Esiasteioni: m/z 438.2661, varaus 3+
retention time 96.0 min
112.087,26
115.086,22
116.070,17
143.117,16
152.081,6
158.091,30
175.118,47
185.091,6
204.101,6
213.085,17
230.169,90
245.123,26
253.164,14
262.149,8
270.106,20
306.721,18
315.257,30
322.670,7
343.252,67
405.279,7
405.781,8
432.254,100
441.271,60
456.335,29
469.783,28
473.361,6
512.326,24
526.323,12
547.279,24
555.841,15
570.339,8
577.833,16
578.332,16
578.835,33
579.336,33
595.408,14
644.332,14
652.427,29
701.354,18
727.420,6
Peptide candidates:
  (+229.16)-ILRGPDGLSR	confident
Modifications: a TMT 6/10/11-plex tag on the N-terminus | Elemental formula: C54[13C]4H102N17[15N]O16 | Explained intensity: 74% | Bonds covered: 9 of 9 | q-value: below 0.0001 | Order taken from the database: none
Peak labels: 112.087 -> immonium R-NH3; 158.091 -> y1-NH3; 175.118 -> y1; 185.091 -> int(PD-CO); 213.085 -> int(PD); 230.169 -> tag ion; 245.123 -> y2-NH3; 262.149 -> y2; 270.106 -> int(GPD); 306.721 -> b3++; 315.257 -> a1; 322.670 -> y6++; 343.252 -> b1; 432.254 -> y4; 441.271 -> b6++; 456.335 -> b2; 469.783 -> b7++; 526.323 -> b8++; 547.279 -> y5; 595.408 -> b3-NH3; 644.332 -> y6; 652.427 -> b4-NH3; 701.354 -> y7

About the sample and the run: Species listed for the study: Mus musculus and Rattus norvegicus. Protease used: trypsin. The data come from Q Exactive HF.